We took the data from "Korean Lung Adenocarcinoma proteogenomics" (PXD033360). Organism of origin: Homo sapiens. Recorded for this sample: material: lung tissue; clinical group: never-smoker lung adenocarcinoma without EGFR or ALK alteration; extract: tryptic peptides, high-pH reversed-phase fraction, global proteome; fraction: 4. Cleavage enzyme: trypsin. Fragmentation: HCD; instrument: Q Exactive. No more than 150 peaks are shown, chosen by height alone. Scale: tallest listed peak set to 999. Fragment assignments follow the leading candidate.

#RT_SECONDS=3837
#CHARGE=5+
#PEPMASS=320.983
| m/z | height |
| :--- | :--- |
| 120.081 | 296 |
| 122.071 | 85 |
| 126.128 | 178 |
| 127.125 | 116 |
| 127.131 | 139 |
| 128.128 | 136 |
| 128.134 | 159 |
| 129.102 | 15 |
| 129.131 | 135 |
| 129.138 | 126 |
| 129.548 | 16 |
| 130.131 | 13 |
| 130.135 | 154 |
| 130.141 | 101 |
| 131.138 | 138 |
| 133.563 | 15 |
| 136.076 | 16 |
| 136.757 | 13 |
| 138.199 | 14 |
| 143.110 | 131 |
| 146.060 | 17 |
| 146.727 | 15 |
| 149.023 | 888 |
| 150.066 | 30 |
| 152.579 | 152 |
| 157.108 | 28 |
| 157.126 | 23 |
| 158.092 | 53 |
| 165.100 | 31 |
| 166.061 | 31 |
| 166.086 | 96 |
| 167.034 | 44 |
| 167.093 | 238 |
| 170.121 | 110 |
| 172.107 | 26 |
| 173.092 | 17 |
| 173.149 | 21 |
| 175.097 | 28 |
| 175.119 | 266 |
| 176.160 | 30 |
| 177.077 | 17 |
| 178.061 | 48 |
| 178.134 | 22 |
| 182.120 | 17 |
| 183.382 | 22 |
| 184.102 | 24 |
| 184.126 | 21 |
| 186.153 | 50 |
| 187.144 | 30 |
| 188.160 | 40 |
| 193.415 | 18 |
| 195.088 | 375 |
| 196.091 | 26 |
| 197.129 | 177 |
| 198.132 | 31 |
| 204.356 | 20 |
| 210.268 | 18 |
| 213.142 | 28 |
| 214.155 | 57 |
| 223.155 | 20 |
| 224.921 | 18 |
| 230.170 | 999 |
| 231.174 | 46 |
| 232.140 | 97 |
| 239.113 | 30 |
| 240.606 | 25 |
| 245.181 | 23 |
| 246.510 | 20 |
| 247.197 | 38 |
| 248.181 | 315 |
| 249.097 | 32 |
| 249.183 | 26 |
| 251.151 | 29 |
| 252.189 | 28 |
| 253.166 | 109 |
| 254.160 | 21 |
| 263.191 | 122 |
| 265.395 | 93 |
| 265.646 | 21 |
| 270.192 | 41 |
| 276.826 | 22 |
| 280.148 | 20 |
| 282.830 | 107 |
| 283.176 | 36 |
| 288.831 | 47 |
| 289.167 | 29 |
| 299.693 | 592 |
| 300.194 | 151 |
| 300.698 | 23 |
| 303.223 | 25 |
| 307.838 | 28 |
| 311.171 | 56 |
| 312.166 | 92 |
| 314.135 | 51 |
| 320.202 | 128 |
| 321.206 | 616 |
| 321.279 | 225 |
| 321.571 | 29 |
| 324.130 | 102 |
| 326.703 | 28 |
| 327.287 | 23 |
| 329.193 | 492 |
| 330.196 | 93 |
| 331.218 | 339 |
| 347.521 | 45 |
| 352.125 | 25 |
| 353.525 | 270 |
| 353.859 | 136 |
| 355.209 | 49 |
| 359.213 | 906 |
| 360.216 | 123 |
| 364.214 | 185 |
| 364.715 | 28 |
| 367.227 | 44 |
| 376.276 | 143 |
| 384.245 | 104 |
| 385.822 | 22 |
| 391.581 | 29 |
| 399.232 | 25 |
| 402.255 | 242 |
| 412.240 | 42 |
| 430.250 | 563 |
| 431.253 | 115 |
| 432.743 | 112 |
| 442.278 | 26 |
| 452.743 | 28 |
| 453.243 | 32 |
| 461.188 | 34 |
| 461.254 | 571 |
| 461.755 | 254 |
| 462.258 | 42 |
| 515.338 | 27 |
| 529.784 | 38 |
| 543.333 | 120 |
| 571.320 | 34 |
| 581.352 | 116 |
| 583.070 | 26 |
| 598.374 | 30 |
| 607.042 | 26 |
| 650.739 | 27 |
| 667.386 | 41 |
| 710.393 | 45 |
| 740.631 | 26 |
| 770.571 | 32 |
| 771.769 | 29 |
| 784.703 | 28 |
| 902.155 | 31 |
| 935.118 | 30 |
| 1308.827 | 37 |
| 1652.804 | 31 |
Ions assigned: 175.119 is y1 +R; 232.140 is y2 +G; 329.193 is y3 +P; 165.100 is y3(2+); 598.374 is y5 +LR; 299.693 is y5(2+); 364.214 is y6(2+) +E; 432.743 is y7(2+) +H; 288.831 is y7(3+); 461.254 is y8(2+) +G; 307.838 is y8(3+); 529.784 is y9(2+) +H; 353.525 is y9(3+); 359.213 is b1 +[TMT6plex]-E; 430.250 is b2 +A; 543.333 is b3 +L; 157.108 is y1-H2O; 158.092 is y1-NH3; 312.166 is y3-NH3; 581.352 is y5-NH3; 710.393 is y6-NH3; 355.209 is y6-H2O(2+); 452.743 is y8-NH3(2+); 412.240 is b2-H2O; 331.218 is a1; 402.255 is a2; 515.338 is a3; 167.093 is HG-CO internal; 195.088 is HG internal; 223.155 is LH-CO internal; 251.151 is LH internal; 254.160 is RP internal; 270.192 is LR internal; 324.130 is GHE internal; 399.232 is ELR internal; 461.188 is HGHE internal; 230.170 is intact tag; 126.128 is reporter ion; 127.125 is reporter ion; 127.131 is reporter ion; 128.128 is reporter ion; 128.134 is reporter ion; 129.131 is reporter ion; 129.138 is reporter ion; 130.131 is reporter ion; 130.135 is reporter ion; 130.141 is reporter ion; 131.138 is reporter ion; 196.091 is HG internal 13C; 231.174 is intact tag 13C; 289.167 is y7(3+) 13C; 300.194 is y5(2+) 13C; 300.698 is y5(2+) 13C2; 330.196 is y3 13C; 353.859 is y9(3+) 13C; 360.216 is b1 13C; 364.715 is y6(2+) 13C; 431.253 is b2 13C; 453.243 is y8-NH3(2+) 13C; 461.755 is y8(2+) 13C; 462.258 is y8(2+) 13C2
Ranked matches:
#1 [TMT6plex]-EALHGHELRPGR: firm
Modifications: a TMT 6/10/11-plex tag on the N-terminus
Theoretical neutral mass: 1599.8797 Da
Explained intensity: 63%